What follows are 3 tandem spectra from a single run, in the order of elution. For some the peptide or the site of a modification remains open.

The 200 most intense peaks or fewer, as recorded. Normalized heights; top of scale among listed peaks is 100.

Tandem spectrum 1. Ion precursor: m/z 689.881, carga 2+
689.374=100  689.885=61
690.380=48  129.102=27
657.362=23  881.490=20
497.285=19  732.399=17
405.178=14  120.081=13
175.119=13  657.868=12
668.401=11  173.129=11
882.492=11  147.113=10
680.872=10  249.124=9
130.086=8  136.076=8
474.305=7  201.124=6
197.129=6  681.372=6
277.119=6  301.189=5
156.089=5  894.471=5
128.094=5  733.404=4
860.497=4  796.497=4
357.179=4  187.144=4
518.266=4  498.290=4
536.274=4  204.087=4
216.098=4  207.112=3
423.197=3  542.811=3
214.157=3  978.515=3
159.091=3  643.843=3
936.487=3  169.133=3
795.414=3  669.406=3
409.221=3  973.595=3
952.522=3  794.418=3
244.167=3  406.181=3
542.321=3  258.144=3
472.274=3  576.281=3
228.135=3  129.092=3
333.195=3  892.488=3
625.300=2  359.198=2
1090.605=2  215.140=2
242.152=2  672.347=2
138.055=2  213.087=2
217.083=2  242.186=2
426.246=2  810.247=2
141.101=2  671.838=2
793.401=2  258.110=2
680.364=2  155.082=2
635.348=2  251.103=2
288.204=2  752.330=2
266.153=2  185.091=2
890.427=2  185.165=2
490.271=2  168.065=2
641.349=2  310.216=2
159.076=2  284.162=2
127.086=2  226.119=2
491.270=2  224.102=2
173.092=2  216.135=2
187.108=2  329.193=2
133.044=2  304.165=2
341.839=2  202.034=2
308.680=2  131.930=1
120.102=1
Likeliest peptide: FEQLKPVIM[Oxidation]EK at M+1
ID confidence: 0.99
Fragment ions:
| m/z | ion |
|---|---|
| 120.081 | imm(F) |
| 129.102 | y1-H2O |
| 130.086 | y1-NH3 |
| 147.113 | y1 |
| 249.124 | a2 |
| 258.144 | y2-H2O |
| 277.119 | b2 |
| 310.216 | int(PVI) |
| 405.178 | b3 |
| 406.181 | b3 iso1 |
| 423.197 | y3 |
| 490.271 | a4 |
| 518.266 | b4 |
| 536.274 | y4 |
| 542.321 | y9-H2O^2+ |
| 542.811 | y9-NH3^2+ |
| 635.348 | y5 |
| 668.401 | y6-CH4SO |
| 669.406 | y6-CH4SO iso1 |
| 680.364 | precursor-H2O^2+ |
| 680.872 | precursor-NH3^2+ |
| 681.372 | precursor-NH3^2+ iso1 |
| 732.399 | y6 |
| 733.404 | y6 iso1 |
| 796.497 | y7-CH4SO |
| 860.497 | y7 |

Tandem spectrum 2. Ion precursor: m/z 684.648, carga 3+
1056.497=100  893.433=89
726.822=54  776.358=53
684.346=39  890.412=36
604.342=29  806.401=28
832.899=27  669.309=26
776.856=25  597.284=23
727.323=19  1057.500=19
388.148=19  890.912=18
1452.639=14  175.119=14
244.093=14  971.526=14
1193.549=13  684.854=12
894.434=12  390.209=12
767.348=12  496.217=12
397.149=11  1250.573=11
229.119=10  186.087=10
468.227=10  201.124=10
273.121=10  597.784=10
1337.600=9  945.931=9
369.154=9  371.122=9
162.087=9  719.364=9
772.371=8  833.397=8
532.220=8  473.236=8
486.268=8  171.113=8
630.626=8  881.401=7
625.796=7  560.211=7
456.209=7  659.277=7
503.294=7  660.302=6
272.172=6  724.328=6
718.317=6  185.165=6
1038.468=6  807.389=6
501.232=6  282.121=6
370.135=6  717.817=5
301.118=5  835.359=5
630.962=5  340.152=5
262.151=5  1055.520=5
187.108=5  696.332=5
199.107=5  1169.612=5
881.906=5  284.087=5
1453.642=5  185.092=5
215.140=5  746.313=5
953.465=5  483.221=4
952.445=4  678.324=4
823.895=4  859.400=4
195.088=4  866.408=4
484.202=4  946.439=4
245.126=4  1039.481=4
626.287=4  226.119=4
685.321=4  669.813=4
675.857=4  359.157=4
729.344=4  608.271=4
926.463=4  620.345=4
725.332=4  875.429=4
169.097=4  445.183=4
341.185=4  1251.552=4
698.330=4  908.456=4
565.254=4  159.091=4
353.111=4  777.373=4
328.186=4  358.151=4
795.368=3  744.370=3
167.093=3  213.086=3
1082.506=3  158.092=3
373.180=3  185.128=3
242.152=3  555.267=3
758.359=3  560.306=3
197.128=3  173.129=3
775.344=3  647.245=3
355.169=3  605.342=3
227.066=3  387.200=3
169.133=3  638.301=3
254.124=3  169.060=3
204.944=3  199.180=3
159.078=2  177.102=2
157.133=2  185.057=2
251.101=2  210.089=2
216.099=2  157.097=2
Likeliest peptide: unassigned

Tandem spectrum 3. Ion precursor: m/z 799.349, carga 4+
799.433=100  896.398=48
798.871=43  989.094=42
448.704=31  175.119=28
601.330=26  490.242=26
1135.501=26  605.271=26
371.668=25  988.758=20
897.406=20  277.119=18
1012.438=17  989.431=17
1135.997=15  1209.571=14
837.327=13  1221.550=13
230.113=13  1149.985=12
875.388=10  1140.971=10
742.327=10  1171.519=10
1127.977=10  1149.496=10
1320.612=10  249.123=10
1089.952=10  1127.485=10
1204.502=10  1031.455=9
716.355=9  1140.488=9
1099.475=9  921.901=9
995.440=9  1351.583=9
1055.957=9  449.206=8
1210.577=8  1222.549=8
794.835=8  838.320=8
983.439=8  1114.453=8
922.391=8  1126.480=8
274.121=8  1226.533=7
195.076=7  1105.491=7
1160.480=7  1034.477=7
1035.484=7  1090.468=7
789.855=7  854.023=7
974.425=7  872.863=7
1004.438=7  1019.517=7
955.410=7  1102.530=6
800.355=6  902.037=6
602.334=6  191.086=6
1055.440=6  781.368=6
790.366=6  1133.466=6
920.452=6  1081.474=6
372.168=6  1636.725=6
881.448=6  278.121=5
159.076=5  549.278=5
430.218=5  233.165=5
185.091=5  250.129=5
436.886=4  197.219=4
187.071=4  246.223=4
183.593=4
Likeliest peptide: TQTSN[Deamidated]RADEEAFVADRDDSSTPGHDWER at M+1
ID confidence: 0.90
Fragment ions:
| m/z | ion |
|---|---|
| 159.076 | int(AD-CO) |
| 175.119 | y1 |
| 187.071 | int(AD) |
| 230.113 | b2 |
| 371.668 | y5^2+ |
| 372.168 | y5^2+ iso1 |
| 448.704 | y7^2+ |
| 449.206 | y7^2+ iso1 |
| 490.242 | y3 |
| 605.271 | y4 |
| 742.327 | y5 |
| 794.835 | precursor-NH3^4+ |
| 875.388 | b8 |
| 896.398 | y7 |
| 897.406 | y7 iso1 |
| 902.037 | b25^3+ |
| 921.901 | y16^2+ |
| 988.758 | y26^3+ |
| 989.094 | y26^3+ iso1 |
| 989.431 | y26^3+ iso2 |
| 995.440 | y17^2+ |
| 1004.438 | b9 |
| 1031.455 | y27^3+ |
| 1055.440 | b19^2+ |
| 1089.952 | b20-H2O^2+ |
| 1090.468 | b20-NH3^2+ |
| 1133.466 | b10 |
| 1140.488 | b21-H2O^2+ |
| 1140.971 | b21-NH3^2+ |
| 1149.496 | b21^2+ |
| 1171.519 | y10 |
| 1204.502 | b11 |
| 1226.533 | b23^2+ |
| 1351.583 | b12 |
| 1636.725 | b15 |

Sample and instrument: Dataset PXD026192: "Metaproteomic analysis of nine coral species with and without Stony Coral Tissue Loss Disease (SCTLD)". Sample conditions: organism: Meandrina meandrites; material: coral nubbin (tissue with skeleton). The digesting enzyme was trypsin. MS/MS acquired on Orbitrap Fusion Lumos.